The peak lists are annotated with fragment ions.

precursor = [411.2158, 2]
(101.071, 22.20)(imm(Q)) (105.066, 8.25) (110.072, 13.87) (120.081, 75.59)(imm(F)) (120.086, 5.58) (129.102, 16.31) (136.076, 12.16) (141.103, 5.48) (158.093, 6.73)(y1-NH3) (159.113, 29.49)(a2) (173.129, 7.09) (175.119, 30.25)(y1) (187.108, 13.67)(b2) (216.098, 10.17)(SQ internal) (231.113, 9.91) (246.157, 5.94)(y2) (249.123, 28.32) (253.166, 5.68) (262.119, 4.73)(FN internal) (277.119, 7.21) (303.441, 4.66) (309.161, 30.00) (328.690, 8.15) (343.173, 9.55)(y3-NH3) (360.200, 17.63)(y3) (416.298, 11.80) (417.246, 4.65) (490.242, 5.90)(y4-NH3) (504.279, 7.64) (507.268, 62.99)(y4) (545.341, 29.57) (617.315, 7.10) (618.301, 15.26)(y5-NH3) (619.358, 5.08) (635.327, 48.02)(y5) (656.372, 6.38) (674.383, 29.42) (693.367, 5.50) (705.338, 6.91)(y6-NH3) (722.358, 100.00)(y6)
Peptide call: VSQFNAR 99%
PTMs: none | Monoisotopic mass: 820.4192 Da | Cleavages seen: 6 of 6 | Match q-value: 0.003 | Protein match: Immunogenic protein MPT63 (mpt63, P9WIP1) | Cleavage: one end was not made by the enzyme

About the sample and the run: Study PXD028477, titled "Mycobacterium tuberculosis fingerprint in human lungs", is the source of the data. Species listed for the study: Homo sapiens and Mycobacterium tuberculosis H37Rv. Conditions of this sample: material: exhaled breath condensate; extract: total protein, trypsin digest. The digestion used trypsin. What were the spectra measured on? Q Exactive HF-X.